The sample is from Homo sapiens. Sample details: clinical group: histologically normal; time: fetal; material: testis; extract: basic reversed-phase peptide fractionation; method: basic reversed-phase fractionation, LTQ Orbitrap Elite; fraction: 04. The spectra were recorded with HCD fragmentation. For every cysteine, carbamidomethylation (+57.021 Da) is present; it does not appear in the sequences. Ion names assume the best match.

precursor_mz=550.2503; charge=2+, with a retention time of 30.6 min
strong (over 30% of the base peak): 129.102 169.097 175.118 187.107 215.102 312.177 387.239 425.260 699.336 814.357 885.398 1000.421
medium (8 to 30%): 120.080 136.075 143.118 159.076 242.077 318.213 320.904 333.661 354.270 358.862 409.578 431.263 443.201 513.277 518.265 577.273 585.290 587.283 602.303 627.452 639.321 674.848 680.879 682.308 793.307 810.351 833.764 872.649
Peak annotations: 175.118 -> y1+; 312.177 -> y2+; 425.260 -> y3+; 585.290 -> y4+; 699.336 -> y5+; 814.357 -> y6+; 885.398 -> y7+; 443.201 -> y7++; 1000.421 -> y8+; 215.102 -> b2+; 682.308 -> y5-NH3+; 187.107 -> a2+
Call: VDADNCLHR
Certainty: near certain, 99%
Molecular formula: C43H70N16O16S
Error: -1.4 ppm
Matched intensity: 55%
Protein: Constitutive coactivator of PPAR-gamma-like protein 1 (FAM120A, Q9NZB2)
Residues: 48-56
Protein's organism: Homo sapiens
Stretches of unproven order: none